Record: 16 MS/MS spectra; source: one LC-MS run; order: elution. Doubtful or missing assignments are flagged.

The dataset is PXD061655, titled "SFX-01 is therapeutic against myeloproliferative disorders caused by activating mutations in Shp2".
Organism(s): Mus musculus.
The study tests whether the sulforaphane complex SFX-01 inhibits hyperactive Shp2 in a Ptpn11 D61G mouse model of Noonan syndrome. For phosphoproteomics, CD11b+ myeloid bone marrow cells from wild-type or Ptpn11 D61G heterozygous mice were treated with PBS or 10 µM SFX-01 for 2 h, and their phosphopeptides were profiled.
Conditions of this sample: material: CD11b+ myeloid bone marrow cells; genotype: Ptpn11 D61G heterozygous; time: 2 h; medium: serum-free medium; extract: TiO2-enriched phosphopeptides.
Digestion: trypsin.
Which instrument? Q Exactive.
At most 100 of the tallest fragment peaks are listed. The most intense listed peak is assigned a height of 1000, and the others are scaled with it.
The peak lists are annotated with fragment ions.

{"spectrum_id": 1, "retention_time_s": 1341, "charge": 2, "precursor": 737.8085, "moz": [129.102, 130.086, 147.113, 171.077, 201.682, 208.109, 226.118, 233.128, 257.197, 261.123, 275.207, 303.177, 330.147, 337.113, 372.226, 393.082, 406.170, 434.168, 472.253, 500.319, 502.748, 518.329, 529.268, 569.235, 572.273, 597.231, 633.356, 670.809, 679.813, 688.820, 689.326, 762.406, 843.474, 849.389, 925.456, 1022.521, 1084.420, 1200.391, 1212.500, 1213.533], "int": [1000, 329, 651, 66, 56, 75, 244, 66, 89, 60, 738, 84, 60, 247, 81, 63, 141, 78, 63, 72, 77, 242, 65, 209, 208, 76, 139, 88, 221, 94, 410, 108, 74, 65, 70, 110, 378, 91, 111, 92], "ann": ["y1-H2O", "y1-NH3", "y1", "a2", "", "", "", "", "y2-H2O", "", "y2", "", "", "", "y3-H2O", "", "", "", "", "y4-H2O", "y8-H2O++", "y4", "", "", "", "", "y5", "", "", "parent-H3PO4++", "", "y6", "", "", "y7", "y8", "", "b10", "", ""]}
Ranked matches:
1. [Gln->pyro-Glu]-QSSS[Phospho]PYEDKDKK (65%)
2. [Gln->pyro-Glu]-QS[Phospho]SSPYEDKDKK (20%)
3. [Gln->pyro-Glu]-QSS[Phospho]SPYEDKDKK (15%)
The fragments leave the site open.

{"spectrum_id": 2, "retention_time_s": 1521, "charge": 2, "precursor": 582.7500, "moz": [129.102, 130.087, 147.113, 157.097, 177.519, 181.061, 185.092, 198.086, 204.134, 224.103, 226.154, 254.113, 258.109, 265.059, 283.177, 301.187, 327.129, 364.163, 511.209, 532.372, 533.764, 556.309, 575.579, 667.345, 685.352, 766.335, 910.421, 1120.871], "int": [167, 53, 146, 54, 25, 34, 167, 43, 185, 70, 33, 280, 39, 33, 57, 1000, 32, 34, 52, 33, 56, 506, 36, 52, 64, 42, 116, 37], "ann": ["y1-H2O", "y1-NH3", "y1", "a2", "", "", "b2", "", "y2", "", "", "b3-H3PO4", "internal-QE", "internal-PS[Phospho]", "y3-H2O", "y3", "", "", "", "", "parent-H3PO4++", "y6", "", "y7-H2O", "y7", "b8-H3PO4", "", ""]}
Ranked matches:
1. SPS[Phospho]QEPSAPGK (85%)
2. S[Phospho]PSQEPSAPGK (15%)
The fragments leave the site open.
Calculated mass: 1163.4860 Da | Precursor mass error: -0.5 ppm

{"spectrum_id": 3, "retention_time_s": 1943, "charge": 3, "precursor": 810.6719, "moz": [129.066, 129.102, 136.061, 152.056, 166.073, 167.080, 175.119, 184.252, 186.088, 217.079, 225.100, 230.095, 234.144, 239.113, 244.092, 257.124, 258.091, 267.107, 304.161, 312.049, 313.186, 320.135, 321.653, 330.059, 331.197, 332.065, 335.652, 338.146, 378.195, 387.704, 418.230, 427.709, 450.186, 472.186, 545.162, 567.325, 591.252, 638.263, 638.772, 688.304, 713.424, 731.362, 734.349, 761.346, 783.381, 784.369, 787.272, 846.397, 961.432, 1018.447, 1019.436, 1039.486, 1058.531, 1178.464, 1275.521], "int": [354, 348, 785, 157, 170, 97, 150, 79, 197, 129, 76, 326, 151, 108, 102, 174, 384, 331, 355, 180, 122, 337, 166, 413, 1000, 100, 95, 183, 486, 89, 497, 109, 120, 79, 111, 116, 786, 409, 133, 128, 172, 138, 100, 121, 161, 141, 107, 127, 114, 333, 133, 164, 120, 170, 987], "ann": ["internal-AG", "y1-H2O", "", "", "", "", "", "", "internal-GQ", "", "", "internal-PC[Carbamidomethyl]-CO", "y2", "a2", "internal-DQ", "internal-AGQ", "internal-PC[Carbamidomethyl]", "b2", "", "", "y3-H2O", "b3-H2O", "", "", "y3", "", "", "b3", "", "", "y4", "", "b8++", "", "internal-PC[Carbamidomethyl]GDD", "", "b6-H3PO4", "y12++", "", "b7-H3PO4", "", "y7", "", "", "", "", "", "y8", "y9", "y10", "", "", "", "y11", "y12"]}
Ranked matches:
1. HEAPSS[Phospho]PLAGQPC[Carbamidomethyl]GDDQNASPSK (75%)
2. HEAPS[Phospho]SPLAGQPC[Carbamidomethyl]GDDQNASPSK (20%)
The fragments leave the site open.

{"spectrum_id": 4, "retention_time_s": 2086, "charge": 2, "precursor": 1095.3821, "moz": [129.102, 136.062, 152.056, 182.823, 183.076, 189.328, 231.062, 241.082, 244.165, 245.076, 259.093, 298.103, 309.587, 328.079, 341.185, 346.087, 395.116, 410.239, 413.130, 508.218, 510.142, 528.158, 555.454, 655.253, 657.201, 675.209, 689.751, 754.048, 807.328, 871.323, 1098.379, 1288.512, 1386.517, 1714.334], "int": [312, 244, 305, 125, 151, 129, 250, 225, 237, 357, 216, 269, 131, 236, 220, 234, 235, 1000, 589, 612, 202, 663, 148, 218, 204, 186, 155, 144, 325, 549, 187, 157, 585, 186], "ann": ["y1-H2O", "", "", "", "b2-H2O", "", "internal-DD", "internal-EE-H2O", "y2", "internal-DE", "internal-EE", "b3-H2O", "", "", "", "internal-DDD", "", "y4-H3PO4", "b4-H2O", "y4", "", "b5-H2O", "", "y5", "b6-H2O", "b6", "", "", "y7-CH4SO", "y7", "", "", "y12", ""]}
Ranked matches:
1. EADDDEEADDDVSEM[Oxidation]PS[Phospho]PK (90%)
Calculated mass: 2188.7515 Da | Precursor mass error: -0.9 ppm

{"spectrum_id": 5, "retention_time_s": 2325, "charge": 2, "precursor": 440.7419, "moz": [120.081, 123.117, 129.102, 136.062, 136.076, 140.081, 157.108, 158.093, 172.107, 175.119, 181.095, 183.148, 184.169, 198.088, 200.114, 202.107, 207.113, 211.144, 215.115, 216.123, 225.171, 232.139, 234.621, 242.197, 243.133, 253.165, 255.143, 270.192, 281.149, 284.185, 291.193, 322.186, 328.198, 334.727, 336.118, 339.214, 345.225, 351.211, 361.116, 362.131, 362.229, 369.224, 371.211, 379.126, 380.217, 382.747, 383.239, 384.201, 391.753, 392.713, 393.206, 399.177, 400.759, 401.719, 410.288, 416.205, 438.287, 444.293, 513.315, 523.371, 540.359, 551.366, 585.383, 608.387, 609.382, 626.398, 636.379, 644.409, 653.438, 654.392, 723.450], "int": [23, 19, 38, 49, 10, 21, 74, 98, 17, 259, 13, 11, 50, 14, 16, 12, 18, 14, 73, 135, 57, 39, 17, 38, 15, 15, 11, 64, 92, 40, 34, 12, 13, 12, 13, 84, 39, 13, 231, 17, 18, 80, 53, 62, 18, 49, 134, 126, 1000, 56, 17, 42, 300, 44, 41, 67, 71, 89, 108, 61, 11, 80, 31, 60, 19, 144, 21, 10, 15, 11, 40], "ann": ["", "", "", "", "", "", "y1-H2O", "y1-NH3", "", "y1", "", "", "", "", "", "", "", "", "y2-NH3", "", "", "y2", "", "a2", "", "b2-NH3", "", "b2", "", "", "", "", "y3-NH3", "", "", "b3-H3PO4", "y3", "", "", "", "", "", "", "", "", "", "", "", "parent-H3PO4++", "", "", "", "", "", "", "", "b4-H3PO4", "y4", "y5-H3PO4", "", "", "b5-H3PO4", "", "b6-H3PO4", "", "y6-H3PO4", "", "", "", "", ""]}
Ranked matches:
1. RLS[Phospho]VLGR (95%)
Calculated mass: 879.4692 Da | Precursor mass error: +0.1 ppm

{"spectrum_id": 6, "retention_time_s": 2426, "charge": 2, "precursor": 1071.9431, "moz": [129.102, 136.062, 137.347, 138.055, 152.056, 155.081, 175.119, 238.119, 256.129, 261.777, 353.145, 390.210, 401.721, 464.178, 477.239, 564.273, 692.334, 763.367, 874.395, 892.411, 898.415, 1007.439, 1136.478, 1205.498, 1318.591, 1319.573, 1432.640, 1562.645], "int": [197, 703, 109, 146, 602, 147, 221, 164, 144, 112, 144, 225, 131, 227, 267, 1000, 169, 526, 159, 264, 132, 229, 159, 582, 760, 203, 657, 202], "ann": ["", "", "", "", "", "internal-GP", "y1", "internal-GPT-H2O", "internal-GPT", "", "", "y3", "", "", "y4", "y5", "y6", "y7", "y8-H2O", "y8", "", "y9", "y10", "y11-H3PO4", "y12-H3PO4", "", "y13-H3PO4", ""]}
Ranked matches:
1. LDGPTENIS[Phospho]EDEAQSSSQR (99%)
Calculated mass: 2141.8750 Da | Precursor mass error: -1.6 ppm

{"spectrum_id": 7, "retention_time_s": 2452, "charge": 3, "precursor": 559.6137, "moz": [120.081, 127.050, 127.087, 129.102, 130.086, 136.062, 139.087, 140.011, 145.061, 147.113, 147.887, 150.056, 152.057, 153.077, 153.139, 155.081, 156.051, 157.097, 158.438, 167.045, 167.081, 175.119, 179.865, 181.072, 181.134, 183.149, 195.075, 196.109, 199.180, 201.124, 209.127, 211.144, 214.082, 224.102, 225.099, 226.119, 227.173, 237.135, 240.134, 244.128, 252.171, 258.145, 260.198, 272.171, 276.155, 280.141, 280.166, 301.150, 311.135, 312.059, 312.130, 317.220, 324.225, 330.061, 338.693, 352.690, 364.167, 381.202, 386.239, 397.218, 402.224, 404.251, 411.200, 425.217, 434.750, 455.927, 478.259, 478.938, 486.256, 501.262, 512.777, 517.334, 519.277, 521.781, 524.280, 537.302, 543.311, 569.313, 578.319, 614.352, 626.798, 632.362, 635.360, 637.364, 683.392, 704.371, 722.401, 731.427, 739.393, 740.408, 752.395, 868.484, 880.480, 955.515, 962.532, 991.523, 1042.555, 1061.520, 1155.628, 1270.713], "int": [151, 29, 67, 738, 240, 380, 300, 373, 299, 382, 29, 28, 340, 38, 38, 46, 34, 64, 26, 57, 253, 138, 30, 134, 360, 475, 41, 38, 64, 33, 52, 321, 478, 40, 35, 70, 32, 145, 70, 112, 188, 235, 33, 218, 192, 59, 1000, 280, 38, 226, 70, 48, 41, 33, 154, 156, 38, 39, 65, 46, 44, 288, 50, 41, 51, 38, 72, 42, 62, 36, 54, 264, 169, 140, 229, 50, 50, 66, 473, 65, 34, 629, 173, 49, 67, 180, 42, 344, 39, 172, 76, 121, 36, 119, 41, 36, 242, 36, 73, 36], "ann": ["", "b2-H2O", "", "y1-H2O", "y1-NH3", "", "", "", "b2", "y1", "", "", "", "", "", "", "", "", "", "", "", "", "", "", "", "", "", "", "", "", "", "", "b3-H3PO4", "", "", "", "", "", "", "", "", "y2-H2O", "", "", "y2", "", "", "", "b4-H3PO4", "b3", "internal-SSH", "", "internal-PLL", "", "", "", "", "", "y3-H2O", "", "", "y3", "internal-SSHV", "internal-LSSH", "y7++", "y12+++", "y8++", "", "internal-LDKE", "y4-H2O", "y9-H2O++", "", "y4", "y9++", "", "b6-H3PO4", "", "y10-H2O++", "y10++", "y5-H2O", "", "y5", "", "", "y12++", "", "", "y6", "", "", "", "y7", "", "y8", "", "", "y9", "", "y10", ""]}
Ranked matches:
1. SGS[Phospho]PLLSSHVLDKEK (95%)
Calculated mass: 1675.8182 Da | Precursor mass error: +0.6 ppm

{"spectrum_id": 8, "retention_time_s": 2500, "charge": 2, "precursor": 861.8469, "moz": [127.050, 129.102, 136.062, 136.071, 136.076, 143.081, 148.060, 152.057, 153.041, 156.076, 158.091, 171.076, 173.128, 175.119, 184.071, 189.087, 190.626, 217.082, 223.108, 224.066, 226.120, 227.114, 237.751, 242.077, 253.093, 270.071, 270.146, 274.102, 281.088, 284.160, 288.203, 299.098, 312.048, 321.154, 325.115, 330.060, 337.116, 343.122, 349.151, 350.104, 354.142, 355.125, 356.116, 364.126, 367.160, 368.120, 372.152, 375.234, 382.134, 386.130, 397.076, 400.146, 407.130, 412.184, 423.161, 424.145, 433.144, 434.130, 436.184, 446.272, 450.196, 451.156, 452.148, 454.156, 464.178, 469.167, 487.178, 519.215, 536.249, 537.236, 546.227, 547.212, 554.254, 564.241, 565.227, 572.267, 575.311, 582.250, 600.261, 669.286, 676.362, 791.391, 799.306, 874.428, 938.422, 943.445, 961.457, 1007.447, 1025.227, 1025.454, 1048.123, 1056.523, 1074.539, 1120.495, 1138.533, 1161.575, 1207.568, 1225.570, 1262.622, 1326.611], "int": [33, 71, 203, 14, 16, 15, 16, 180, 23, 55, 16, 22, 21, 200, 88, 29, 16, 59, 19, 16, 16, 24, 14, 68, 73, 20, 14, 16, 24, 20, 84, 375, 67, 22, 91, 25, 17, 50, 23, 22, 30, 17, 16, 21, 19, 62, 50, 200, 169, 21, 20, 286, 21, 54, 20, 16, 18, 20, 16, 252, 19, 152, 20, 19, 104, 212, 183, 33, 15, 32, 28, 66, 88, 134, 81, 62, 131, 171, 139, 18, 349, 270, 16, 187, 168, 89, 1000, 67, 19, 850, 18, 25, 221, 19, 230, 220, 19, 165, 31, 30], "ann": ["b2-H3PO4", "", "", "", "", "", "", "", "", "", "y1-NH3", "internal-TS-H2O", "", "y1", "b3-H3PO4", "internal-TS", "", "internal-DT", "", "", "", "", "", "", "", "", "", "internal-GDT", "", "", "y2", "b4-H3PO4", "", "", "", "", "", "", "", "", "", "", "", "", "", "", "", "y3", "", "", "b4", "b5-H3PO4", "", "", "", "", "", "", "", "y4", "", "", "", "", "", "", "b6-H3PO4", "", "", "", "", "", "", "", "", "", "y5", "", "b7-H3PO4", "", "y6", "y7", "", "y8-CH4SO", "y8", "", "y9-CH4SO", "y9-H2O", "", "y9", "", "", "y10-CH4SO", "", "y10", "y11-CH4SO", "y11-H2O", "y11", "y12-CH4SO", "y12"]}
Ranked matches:
1. GS[Phospho]GDTSISM[Oxidation]DTEASIR (99%)
Calculated mass: 1721.6815 Da | Precursor mass error: -1.3 ppm

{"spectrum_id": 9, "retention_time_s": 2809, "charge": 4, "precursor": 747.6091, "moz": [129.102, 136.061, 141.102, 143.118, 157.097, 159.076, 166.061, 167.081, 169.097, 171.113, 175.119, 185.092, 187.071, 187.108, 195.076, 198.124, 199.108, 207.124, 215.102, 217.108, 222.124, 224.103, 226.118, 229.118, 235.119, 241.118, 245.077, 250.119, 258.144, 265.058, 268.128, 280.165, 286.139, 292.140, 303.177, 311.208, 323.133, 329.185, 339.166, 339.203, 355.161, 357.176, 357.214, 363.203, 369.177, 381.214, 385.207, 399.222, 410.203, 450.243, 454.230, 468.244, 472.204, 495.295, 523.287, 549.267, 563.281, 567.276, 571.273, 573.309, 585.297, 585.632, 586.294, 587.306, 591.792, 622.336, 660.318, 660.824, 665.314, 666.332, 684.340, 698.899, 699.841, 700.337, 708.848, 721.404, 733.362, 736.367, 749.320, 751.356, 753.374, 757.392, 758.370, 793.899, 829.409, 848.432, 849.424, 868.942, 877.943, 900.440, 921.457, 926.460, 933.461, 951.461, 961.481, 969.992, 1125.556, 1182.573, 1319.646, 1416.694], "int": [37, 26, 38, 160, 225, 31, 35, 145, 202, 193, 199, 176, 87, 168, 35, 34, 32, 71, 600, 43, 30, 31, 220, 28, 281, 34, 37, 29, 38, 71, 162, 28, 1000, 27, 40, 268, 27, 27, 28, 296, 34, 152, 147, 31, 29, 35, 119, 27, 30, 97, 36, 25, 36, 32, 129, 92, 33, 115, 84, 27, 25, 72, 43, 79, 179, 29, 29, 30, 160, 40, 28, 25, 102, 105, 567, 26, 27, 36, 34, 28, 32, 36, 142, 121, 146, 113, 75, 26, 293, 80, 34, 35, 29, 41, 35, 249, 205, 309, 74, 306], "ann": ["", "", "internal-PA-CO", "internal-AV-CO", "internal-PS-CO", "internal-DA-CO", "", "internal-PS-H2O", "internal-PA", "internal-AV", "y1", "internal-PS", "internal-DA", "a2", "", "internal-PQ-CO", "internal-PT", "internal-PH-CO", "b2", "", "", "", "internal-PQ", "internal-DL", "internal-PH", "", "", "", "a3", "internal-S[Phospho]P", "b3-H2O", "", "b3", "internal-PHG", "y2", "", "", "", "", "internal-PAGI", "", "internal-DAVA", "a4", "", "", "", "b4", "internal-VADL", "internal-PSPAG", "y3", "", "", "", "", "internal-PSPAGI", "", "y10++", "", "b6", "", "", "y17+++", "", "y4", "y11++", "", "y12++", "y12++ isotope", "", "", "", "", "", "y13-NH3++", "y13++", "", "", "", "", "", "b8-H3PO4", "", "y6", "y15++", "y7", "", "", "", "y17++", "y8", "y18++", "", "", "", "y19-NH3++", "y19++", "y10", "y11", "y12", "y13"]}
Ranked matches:
1. VDAVADLS[Phospho]PTPSPAGIPHGPQAAGNHFQR (90%)
2. VDAVADLSPT[Phospho]PSPAGIPHGPQAAGNHFQR (10%)
The fragments leave the site open.
Calculated mass: 2986.4087 Da | Precursor mass error: -0.5 ppm

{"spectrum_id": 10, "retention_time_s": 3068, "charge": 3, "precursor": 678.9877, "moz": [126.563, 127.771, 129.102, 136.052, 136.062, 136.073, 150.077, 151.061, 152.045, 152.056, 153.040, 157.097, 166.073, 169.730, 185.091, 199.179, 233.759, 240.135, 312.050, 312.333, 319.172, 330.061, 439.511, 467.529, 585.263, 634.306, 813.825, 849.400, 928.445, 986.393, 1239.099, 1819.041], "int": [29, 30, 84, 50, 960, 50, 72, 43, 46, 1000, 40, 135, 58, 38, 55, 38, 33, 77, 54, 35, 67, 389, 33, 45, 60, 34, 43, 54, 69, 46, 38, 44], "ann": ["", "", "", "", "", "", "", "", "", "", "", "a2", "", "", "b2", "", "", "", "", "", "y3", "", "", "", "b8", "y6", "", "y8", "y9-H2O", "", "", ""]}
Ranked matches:
1. SPSGGAAGPLLT[Phospho]PSQSLDGSR (85%)
Calculated mass: 2033.9419 Da | Precursor mass error: -0.3 ppm

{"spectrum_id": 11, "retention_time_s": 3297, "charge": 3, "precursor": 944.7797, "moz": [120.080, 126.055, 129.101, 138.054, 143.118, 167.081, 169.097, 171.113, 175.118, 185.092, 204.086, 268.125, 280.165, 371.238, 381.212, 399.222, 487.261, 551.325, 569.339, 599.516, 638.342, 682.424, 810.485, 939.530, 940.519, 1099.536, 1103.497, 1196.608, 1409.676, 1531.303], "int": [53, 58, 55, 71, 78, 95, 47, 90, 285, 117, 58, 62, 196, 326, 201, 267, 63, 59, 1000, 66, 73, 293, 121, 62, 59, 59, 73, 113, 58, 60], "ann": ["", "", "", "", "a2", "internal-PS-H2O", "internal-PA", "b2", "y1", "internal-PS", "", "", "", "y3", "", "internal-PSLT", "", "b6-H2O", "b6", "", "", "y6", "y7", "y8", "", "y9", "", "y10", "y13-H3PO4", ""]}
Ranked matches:
1. AVPSLTPAANTGSSASGS[Phospho]PC[Carbamidomethyl]EQLPTPVR (50%)
2. AVPSLT[Phospho]PAANTGSSASGSPC[Carbamidomethyl]EQLPTPVR (10%)
3. AVPSLTPAANTGSSAS[Phospho]GSPC[Carbamidomethyl]EQLPTPVR (10%)
4. AVPS[Phospho]LTPAANTGSSASGSPC[Carbamidomethyl]EQLPTPVR (5%)
The fragments leave the site open.

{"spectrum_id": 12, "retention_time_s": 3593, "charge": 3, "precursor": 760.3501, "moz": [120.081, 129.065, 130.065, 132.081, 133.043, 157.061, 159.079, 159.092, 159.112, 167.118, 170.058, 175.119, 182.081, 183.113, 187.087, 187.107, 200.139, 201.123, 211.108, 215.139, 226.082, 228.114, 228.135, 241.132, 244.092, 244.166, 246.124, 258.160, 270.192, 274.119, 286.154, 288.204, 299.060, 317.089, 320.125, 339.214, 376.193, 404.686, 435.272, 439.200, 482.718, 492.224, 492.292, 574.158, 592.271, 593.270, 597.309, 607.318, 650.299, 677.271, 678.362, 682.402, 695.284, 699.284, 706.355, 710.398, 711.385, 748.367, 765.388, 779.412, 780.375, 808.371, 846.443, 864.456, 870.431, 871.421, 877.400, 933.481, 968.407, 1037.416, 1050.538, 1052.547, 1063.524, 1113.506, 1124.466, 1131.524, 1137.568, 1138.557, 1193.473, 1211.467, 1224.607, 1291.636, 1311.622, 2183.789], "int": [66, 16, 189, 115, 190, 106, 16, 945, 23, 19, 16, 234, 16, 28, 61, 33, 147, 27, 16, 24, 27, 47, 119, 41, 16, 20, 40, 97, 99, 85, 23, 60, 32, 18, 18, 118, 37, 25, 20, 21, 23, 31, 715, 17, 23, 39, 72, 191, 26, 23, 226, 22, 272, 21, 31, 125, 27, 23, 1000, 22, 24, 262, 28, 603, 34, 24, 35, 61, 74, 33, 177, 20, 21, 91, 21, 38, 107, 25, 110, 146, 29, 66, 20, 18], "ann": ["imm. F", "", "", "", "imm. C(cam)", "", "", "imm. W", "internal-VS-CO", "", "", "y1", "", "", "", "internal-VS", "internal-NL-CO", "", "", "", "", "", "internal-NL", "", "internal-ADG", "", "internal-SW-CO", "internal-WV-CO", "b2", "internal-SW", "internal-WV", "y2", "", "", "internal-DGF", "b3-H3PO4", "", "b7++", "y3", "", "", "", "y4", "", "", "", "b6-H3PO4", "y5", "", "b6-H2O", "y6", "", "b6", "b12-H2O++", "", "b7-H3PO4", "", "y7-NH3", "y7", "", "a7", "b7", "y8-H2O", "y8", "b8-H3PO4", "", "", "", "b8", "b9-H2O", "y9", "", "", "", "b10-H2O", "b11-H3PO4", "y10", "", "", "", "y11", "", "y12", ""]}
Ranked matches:
1. RLS[Phospho]GSNLC[Carbamidomethyl]SSSWVSADGFLR (80%)
2. RLSGS[Phospho]NLC[Carbamidomethyl]SSSWVSADGFLR (15%)
The fragments leave the site open.

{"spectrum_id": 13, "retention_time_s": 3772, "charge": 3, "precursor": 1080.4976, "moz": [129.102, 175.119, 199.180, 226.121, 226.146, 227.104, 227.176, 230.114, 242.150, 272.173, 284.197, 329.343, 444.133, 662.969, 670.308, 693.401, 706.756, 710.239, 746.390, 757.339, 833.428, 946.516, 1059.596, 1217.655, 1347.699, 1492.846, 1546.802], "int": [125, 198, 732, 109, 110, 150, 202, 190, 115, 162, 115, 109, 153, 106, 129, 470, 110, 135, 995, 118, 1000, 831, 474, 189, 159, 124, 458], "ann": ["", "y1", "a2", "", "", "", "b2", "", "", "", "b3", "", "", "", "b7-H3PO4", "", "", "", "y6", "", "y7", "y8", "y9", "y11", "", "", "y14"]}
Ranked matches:
1. LLGSS[Phospho]DDLSSDSEGHIAEESALLSPQQAFR (30%)
2. LLGS[Phospho]SDDLSSDSEGHIAEESALLSPQQAFR (20%)
3. LLGSSDDLSS[Phospho]DSEGHIAEESALLSPQQAFR (15%)
4. LLGSSDDLSSDS[Phospho]EGHIAEESALLSPQQAFR (15%)
The fragments leave the site open.

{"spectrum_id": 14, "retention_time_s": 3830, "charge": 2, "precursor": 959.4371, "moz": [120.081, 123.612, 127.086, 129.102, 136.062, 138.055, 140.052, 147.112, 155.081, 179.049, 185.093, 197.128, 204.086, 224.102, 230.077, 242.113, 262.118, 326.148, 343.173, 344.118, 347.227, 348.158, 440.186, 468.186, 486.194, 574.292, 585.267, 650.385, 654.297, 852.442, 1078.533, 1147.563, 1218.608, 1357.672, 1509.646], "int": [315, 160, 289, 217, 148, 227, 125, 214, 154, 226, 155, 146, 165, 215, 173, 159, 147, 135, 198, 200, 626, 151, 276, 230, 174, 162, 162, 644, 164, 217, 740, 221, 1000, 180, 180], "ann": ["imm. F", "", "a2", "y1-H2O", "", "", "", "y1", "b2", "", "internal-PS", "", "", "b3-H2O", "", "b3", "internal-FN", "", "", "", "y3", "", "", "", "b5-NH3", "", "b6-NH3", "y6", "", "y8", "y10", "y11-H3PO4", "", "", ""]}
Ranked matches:
1. GPSFNVAS[Phospho]PESDFGVSLK (99%)
Calculated mass: 1916.8557 Da | Precursor mass error: +2.0 ppm

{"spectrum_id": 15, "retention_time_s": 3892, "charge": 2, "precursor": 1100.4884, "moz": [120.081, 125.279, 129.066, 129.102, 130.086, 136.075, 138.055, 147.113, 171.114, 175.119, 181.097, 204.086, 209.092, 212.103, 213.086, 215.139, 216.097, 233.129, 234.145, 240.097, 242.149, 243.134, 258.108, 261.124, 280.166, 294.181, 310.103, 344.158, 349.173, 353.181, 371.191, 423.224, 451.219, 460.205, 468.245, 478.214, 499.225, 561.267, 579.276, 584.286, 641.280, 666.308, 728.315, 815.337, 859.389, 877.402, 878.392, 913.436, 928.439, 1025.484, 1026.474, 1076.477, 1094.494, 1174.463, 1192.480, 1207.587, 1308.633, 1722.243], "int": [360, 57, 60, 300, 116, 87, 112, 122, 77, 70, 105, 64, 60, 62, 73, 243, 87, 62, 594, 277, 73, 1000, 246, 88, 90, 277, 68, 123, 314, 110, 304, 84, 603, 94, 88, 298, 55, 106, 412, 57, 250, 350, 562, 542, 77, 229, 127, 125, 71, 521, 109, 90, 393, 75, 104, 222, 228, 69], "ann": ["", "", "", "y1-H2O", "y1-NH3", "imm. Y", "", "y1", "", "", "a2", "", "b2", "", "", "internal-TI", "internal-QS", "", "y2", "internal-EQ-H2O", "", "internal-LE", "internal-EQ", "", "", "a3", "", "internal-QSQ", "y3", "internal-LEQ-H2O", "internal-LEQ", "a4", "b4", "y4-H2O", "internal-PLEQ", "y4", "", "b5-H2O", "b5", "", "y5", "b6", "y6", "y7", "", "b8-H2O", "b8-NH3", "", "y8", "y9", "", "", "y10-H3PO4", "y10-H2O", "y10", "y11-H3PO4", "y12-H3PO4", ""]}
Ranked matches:
1. [Gln->pyro-Glu]-QPLEQSQTIS[Phospho]PLSSYEDSK (99%)
Calculated mass: 2198.9620 Da | Precursor mass error: +0.1 ppm

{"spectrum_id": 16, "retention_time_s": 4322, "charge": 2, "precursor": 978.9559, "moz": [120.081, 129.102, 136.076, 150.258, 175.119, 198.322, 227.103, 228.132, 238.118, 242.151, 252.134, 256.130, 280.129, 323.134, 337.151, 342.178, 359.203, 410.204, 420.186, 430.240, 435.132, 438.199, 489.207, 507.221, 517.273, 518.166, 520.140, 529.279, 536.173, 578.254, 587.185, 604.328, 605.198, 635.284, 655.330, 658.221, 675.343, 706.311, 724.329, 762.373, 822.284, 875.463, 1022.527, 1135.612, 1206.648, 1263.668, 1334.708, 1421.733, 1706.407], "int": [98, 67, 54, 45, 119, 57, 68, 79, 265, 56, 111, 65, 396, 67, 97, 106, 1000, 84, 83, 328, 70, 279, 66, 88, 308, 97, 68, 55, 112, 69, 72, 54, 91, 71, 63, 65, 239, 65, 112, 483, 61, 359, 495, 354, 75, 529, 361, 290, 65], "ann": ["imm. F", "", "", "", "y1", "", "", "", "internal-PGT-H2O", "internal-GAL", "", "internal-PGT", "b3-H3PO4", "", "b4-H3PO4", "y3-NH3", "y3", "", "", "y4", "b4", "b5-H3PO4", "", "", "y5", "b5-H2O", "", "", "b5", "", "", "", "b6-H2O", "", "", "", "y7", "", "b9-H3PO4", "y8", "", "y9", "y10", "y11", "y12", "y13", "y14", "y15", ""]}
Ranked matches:
1. [Acetyl]-GT[Phospho]PGTSAGALFLSSASAPSR (99%)
Calculated mass: 1955.8990 Da | Precursor mass error: -0.9 ppm